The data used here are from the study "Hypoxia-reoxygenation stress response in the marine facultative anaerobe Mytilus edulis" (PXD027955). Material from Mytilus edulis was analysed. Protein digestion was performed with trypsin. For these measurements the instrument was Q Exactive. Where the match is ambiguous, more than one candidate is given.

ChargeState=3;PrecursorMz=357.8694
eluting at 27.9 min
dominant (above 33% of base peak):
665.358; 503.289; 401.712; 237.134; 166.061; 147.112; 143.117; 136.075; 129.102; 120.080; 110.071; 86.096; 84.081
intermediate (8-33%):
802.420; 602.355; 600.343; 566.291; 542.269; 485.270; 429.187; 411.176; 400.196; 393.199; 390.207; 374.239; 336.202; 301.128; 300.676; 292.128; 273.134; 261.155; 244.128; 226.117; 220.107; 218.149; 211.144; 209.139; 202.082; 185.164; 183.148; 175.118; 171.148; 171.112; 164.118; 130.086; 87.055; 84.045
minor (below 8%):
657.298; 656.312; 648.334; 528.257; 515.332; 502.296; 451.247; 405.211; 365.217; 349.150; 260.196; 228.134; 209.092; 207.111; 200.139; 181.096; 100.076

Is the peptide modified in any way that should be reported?
No, none to report.

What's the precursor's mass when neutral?
Subtract 1.00728 from the m/z and multiply the result by 3: 1070.586 Da.

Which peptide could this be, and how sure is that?
AVVHYQLNK (high)

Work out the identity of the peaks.
ion	m/z
imm Q-NH3	84.05
imm K-NH3	84.08
imm L/I	86.10
imm N	87.06
imm H	110.07
y1-H2O	129.10
y1-NH3	130.09
imm Y	136.08
a2	143.12
y1	147.11
b2	171.11
y2-NH3	244.13
y2	261.16
internal VVH	336.20
y3	374.24
y6-NH3++	393.20
internal VHY	400.20
y6++	401.71
internal YQL	405.21
internal HYQ	429.19
y7++	451.25
y4-NH3	485.27
y4	502.30
internal VHYQ	528.26
internal HYQL	542.27
y5-NH3	648.33
y5	665.36
y6	802.42

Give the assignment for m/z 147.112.
At m/z 147.112: y1, corresponding to the last residue (K), charge 1+.

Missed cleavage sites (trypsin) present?
Missed cleavages: none.

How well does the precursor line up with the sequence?
We calculate m/z 357.8697, so the error is -0.8 ppm.

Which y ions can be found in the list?
y1, y2, y3, y4, y5, y6 and y7.